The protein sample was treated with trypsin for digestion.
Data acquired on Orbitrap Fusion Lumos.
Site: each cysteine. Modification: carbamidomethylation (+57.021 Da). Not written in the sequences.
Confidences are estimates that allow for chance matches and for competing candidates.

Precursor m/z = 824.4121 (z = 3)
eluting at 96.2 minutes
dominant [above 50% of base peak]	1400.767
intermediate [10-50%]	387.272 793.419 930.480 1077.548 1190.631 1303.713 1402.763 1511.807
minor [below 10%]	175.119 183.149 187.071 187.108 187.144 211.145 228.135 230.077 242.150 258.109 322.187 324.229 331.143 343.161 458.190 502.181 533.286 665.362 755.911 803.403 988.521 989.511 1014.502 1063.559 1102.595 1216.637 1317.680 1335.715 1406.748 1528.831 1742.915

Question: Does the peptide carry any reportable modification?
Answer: Modifications to report: none.

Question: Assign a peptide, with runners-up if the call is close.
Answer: AGEEDNIDVQPLLFHQYDVLR (confidence 0.99)

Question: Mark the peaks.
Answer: y1 175.12, y3 387.27, y5 665.36, y6 793.42, y7 930.48, y8 1077.55, y9 1190.63, y10 1303.71, y11 1400.77, y12 1528.83, y14 1742.92, b3 258.11, b5 502.18, y12-NH3 1511.81, y12-H2O²⁺ 755.91, internal PL-CO 183.15, internal GE 187.07, internal PL 211.15, internal NI 228.14, internal DN 230.08, internal PLL 324.23, internal DNI 343.16, internal DNID 458.19

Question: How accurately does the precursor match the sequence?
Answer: Theoretical m/z = 824.4116, thus error = +0.7 ppm.

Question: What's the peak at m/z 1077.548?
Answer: Ion: y8. m/z: 1077.548. Corresponds to the last 8 residues (FHQYDVLR), charge 1+.